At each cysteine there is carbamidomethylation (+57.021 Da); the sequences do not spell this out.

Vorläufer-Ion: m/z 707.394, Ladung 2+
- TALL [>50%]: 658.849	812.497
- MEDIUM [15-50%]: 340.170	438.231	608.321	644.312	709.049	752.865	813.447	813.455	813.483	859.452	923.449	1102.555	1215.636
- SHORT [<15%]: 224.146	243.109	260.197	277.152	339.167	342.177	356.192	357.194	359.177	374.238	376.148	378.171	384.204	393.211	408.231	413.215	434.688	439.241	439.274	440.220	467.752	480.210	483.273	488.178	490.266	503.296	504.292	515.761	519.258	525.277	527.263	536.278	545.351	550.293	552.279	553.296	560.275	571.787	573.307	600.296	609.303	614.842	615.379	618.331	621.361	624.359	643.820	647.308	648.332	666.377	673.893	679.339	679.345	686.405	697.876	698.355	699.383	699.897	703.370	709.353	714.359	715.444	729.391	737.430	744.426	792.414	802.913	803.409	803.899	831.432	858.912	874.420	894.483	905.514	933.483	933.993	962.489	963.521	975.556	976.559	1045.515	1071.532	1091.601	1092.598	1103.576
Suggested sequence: VVLGWDELQNLK
Match probability: 90%
Not ruled out: n/a
Modified residues: none; Theoretical neutral mass: 1412.7664 Da; Bond coverage: 8 of 11; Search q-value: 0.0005; Precursor neutral mass: 1412.773 Da
Peak labels: 859.452 -> y7; 1215.636 -> y10; 1102.555 -> y9; 608.321 -> y10^2+; 615.379 -> y5; 744.426 -> y6; 374.238 -> y3; 260.197 -> y2; 894.483 -> b8-H2O; 1045.515 -> y8
Probably co-isolated: YINQVAFSGAEEFLDKYK (3+, m/z 708.02): 277.152 -> b2; 519.258 -> b4; 553.296 -> y4; 666.377 -> y5; 813.447 -> y6; 1071.532 -> y8

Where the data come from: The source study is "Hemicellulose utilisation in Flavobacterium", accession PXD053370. In terms of species, the sample is from Flavobacterium sp. F52. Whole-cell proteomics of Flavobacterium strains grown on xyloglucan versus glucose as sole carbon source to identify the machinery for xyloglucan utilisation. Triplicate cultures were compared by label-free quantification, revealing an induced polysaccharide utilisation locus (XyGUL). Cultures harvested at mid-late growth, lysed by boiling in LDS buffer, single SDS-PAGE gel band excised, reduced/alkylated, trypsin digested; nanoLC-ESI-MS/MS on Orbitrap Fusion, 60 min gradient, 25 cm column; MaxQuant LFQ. Experimental condition: strain: DSM2064 (UW101); material: whole cells; medium: minimal A medium with xyloglucan. Proteins were proteolysed with trypsin. The instrument in this experiment was Orbitrap Fusion.